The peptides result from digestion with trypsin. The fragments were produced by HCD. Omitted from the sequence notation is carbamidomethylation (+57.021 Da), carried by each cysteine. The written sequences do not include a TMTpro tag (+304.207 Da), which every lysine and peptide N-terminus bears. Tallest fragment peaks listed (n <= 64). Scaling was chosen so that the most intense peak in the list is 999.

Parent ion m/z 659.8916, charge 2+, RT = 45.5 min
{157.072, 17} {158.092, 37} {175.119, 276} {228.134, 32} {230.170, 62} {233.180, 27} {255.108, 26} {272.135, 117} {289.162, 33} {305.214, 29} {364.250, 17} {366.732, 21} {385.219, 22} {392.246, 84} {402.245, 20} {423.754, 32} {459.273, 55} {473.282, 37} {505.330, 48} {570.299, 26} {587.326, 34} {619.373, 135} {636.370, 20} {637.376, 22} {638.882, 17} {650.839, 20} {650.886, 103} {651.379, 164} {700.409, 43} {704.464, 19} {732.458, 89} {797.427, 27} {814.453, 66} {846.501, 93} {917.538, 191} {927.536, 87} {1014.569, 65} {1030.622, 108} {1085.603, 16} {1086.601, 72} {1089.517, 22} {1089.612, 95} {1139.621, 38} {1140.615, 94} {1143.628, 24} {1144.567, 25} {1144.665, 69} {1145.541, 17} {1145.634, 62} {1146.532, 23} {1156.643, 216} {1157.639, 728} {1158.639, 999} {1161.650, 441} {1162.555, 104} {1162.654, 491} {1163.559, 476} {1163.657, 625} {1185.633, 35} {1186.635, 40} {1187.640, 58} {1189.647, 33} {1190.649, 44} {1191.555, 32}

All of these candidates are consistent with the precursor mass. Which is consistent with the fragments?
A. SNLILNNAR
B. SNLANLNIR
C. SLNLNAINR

C (SLNLNAINR). Compare the matched b and y ions: 8 for A, 8 for B and 16 for C.

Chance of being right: 99%
Fragment annotation: y1-NH3 = 158.092, y1 = 175.119, y2-NH3 = 272.135, y2 = 289.162, intact tag = 305.214, a1 = 364.250, y3-NH3 = 385.219, b1 = 392.246, y3 = 402.245, y4 = 473.282, b2 = 505.330, y5-NH3 = 570.299, y5 = 587.326, b3 = 619.373, prec-H2O 2+ = 650.886, prec-NH3 2+ = 651.379, y6 = 700.409, a4 = 704.464, b4 = 732.458, y7-NH3 = 797.427, y7 = 814.453, b5 = 846.501, b6 = 917.538, y8 = 927.536, b7 = 1030.622, b8 = 1144.665